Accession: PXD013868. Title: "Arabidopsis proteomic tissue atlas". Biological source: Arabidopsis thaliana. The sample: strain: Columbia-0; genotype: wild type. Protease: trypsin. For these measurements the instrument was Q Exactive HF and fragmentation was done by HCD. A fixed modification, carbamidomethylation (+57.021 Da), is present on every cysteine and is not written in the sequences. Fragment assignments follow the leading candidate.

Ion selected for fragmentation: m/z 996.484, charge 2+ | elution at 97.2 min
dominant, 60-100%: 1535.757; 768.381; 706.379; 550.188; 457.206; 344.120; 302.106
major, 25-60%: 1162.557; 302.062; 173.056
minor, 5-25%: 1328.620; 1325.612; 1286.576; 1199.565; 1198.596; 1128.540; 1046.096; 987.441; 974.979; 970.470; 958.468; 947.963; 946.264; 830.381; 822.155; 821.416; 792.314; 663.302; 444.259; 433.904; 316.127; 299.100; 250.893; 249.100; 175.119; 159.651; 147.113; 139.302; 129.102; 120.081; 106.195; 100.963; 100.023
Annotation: y1 +K = 147.11 | y6 = 706.38 | y7 +D = 821.42 | y8 +H = 958.47 | y10 +GF = 1162.56 | y11 +Y = 1325.61 | y13 +PL = 1535.76 | y13²⁺ = 768.38 | b1 +[Carbamyl]-E = 173.06 | b3 +GN = 344.12 | b4 +L = 457.21 | b11 = 1286.58 | y1-H2O = 129.10 | a3 = 316.13 | imm F = 120.08
Plausible peptides: {"[Carbamyl]-EGNLPLYGFHDPESFVK": "90%"}
Chemical formula: C92H130N22O28
Bond coverage: 9 of 16
Protein match: 6-phosphogluconate dehydrogenase, decarboxylating 2 (PGD2, Q9FWA3)
Taxon: Arabidopsis thaliana
Precursor neutral mass: 1990.953 Da